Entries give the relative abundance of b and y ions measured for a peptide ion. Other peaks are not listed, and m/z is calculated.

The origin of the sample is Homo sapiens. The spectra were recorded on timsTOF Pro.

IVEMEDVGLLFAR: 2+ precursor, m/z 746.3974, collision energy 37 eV
-----
(342.2024, 611) "b3+"
(393.2245, 222) "y3+"
(473.2428, 209) "b4+"
(506.3085, 256) "y4+"
(602.2854, 440) "b5+"
(619.3926, 265) "y5+"
(676.4141, 598) "y6+"
(717.3124, 269) "b6+"
(775.4825, 491) "y7+"
(873.4022, 504) "b8+"
(890.5094, 376) "y8+"
(1019.5520, 999) "y9+"
(1150.5925, 316) "y10+"
(1279.6351, 354) "y11+"
-----

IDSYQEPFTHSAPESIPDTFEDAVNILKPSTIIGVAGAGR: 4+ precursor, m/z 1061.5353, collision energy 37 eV
-----
(360.1990, 502) "y4+"
(431.2361, 547) "y5+"
(479.2137, 361) "b4+"
(607.2722, 557) "b5+"
(688.8095, 361) "b12++"
(736.3148, 442) "b6+"
(737.3359, 361) "b13++"
(783.9699, 517) "y16++"
(813.4941, 552) "y9+"
(845.3732, 507) "b15++"
(901.9152, 723) "b16++"
(1058.4789, 497) "b19++"
(1098.6266, 321) "y12+"
(1115.1155, 387) "y22++"
(1196.5344, 472) "b21++"
(1221.1554, 999) "y24++"
(1277.6974, 823) "y25++"
(1376.6117, 266) "b12+"
-----

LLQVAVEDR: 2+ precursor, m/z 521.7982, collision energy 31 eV
-----
(290.1459, 357) "y2+"
(355.2340, 335) "b3+"
(419.1885, 161) "y3+"
(518.2569, 240) "y4+"
(589.2940, 999) "y5+"
(688.3624, 806) "y6+"
(816.4210, 487) "y7+"
(929.5051, 307) "y8+"
-----

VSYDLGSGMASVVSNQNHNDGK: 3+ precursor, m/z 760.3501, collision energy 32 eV
-----
(350.1711, 612) "b3+"
(465.1980, 436) "b4+"
(507.2234, 999) "y9++"
(570.2631, 697) "y5+"
(578.2820, 697) "b5+"
(635.3035, 781) "b6+"
(684.3060, 380) "y6+"
(685.3264, 781) "y13++"
(722.3356, 697) "b7+"
(750.8466, 809) "y14++"
(779.3570, 450) "b8+"
(812.3646, 443) "y7+"
(822.8734, 619) "y16++"
(851.3841, 879) "y17++"
(907.9261, 999) "y18++"
(926.4075, 471) "y8+"
(965.4396, 457) "y19++"
(981.4346, 373) "b10+"
(1013.4395, 394) "y9+"
(1038.4580, 359) "b20++"
(1046.9713, 91) "y20++"
(1090.4873, 872) "y21++"
(1112.5079, 436) "y10+"
(1167.5350, 63) "b12+"
(1211.5763, 162) "y11+"
(1369.6455, 781) "y13+"
-----

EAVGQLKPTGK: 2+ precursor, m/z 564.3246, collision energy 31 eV
-----
(402.2347, 999) "y4+"
(485.2354, 863) "b5+"
(530.3297, 767) "y5+"
(643.4138, 567) "y6+"
(771.4723, 671) "y7+"
(823.4672, 751) "b8+"
(828.4938, 583) "y8+"
(924.5149, 551) "b9+"
(927.5622, 368) "y9+"
-----